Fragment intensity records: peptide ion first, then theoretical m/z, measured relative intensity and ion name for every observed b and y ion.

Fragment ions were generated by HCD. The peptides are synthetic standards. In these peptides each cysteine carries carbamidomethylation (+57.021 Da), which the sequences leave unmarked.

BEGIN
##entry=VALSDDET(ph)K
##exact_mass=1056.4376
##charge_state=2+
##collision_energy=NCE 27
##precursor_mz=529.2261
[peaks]
147.113 : 3 = y1
171.113 : 64 = b2
284.197 : 11 = b3
328.127 : 2 = y2
371.229 : 3 = b4
444.173 : 19 = y7^2
457.169 : 2 = y3
572.196 : 6 = y4
687.223 : 14 = y5
774.255 : 75 = y6
887.339 : 100 = y7
958.377 : 45 = y8
END

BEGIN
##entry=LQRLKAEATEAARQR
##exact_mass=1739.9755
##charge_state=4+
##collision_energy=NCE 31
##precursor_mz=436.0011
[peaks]
175.119 : 6 = y1
199.629 : 2 = b3^2
242.150 : 3 = b2
301.180 : 18 = y5^2
303.178 : 2 = y2
320.219 : 8 = b5^2
355.737 : 17 = b6^2
365.701 : 6 = y6^2
368.191 : 2 = y10^3
398.251 : 8 = b3
410.890 : 3 = y11^3
416.225 : 22 = y7^2
420.259 : 6 = b7^2
451.744 : 72 = y8^2
455.777 : 3 = b8^2
480.276 : 1 = b13^3
500.618 : 25 = y13^3
506.301 : 1 = b9^2
511.335 : 8 = b4
516.265 : 60 = y9^2
522.962 : 2 = b14^3
543.304 : 100 = y14^3
551.784 : 76 = y10^2
570.822 : 2 = b10^2
615.831 : 5 = y11^2
639.430 : 12 = b5
672.373 : 2 = y12^2
710.467 : 2 = b6
END

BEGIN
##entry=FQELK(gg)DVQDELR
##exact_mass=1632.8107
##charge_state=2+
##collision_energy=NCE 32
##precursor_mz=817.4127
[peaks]
175.119 : 15 = y1
276.134 : 56 = b2
288.203 : 21 = y2
405.177 : 49 = b3
417.246 : 24 = y3
518.261 : 7 = b4
532.273 : 19 = y4
558.786 : 5 = y8^2
615.328 : 6 = y9^2
660.331 : 34 = y5
759.400 : 44 = y6
760.399 : 32 = b5
874.427 : 100 = y7
875.426 : 37 = b6
1116.564 : 61 = y8
1229.648 : 39 = y9
1358.691 : 49 = y10
END

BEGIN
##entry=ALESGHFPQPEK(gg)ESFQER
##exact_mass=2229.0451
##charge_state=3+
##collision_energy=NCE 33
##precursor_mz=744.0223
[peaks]
175.119 : 31 = y1
185.128 : 83 = b2
304.162 : 10 = y2
314.171 : 14 = b3
371.680 : 2 = b7^2
401.203 : 11 = b4
420.206 : 2 = b8^2
432.220 : 18 = y3
484.235 : 2 = b9^2
519.254 : 11 = y7^2
579.289 : 26 = y4
595.283 : 38 = b6
597.283 : 5 = b11^2
632.302 : 89 = y9^2
666.321 : 97 = y5
742.352 : 71 = b7
744.857 : 13 = y11^2
795.363 : 100 = y6
818.392 : 11 = y12^2
839.405 : 7 = b8
886.921 : 3 = y13^2
958.948 : 10 = y15^2
967.463 : 49 = b9
1023.469 : 13 = y16^2
1037.501 : 61 = y7
1166.544 : 23 = y8
1193.559 : 8 = b11
1263.596 : 92 = y9
1391.655 : 5 = y10
1488.708 : 54 = y11
1635.776 : 7 = y12
END

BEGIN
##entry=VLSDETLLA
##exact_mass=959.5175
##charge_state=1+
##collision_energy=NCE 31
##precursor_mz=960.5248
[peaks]
203.139 : 17 = y2
213.160 : 58 = b2
300.192 : 20 = b3
415.219 : 33 = b4
544.261 : 28 = b5
645.309 : 100 = b6
758.393 : 68 = b7
871.477 : 10 = b8
END

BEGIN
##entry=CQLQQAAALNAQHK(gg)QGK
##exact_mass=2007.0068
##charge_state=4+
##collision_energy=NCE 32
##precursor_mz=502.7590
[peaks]
147.113 : 11 = y1
204.134 : 17 = y2
289.096 : 46 = b2
332.193 : 10 = y3
356.198 : 2 = y5^2
379.876 : 3 = y9^3
402.181 : 56 = b3
427.234 : 2 = y11^3
455.746 : 17 = y7^2
512.768 : 54 = y8^2
530.239 : 55 = b4
569.310 : 69 = y9^2
574.331 : 22 = y4
604.828 : 91 = y10^2
640.347 : 100 = y11^2
658.298 : 37 = b5
675.865 : 29 = y12^2
711.390 : 27 = y5
729.335 : 12 = b6
800.372 : 4 = b7
839.448 : 12 = y6
871.409 : 2 = b8
910.485 : 18 = y7
1024.528 : 18 = y8
1137.612 : 3 = y9
END

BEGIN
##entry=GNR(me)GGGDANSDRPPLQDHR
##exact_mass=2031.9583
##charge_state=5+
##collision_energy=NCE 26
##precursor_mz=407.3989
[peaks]
156.593 : 7 = y2^2
171.598 : 5 = b3^2
172.072 : 6 = b2
175.119 : 13 = y1
200.109 : 3 = b4^2
214.106 : 3 = y3^2
228.619 : 2 = b5^2
278.135 : 5 = y4^2
312.178 : 100 = y2
314.644 : 6 = b7^2
340.190 : 3 = y8^3
342.188 : 12 = b3
350.162 : 3 = b8^2
378.532 : 2 = y9^3
383.204 : 4 = y6^2
391.178 : 15 = b12^3
399.210 : 10 = b4
407.543 : 20 = y10^3
423.529 : 4 = b13^3
427.205 : 21 = y3
431.730 : 7 = y7^2
445.557 : 8 = y11^3
456.231 : 16 = b5
469.236 : 5 = y12^3
509.781 : 16 = y8^2
513.253 : 13 = b6
555.263 : 38 = y4
567.294 : 29 = y9^2
586.264 : 12 = b12^2
610.810 : 80 = y10^2
628.280 : 24 = b7
659.320 : 26 = y18^3
667.832 : 57 = y11^2
668.347 : 28 = y5
699.317 : 7 = b8
703.350 : 11 = y12^2
765.400 : 3 = y6
862.453 : 6 = y7
END